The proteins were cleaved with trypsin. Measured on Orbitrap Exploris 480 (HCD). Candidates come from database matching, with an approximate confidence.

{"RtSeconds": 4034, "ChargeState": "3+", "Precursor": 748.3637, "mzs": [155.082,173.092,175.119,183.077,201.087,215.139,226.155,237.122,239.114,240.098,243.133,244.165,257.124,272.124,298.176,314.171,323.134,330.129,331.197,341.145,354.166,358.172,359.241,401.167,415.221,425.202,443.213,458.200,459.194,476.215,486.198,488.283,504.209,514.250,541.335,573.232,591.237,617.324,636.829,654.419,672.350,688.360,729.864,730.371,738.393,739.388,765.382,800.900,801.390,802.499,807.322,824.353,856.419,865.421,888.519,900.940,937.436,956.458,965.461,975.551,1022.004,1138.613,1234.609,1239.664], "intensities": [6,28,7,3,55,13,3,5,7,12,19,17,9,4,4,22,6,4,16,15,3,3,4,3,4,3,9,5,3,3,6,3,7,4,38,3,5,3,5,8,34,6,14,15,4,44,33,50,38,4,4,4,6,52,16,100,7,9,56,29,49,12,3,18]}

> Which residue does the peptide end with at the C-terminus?
Arginine, symbol R.

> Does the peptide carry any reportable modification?
Modifications to report: none.

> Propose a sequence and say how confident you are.
AELEAEAADAGREELAEELAR (0.99)

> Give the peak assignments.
{"175.12": "y1", "359.24": "y3", "488.28": "y4", "617.32": "y5", "688.36": "y6", "636.83": "y11++", "672.35": "y12++", "729.86": "y13++", "765.38": "y14++", "800.90": "y15++", "865.42": "y16++", "900.94": "y17++", "965.46": "y18++", "1022.00": "y19++", "201.09": "b2", "314.17": "b3", "443.21": "b4", "514.25": "b5", "856.42": "y16-H2O++", "956.46": "y18-H2O++", "183.08": "b2-H2O", "425.20": "b4-H2O", "173.09": "a2", "415.22": "a4", "215.14": "internal-EL-CO", "243.13": "internal-EL", "272.12": "internal-AEA", "330.13": "internal-EAE", "401.17": "internal-EAEA", "730.37": "y13++ 13C"}

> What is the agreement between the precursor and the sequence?
The calculated m/z is 748.3644, so the error is -0.9 ppm.

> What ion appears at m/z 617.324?
m/z: 617.324 | Ion: y5 | Description: the last 5 residues (EELAR), charge 1+

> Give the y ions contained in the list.
y1, y3, y4, y5, y6, y11, y12, y13, y14, y15, y16, y17, y18 and y19.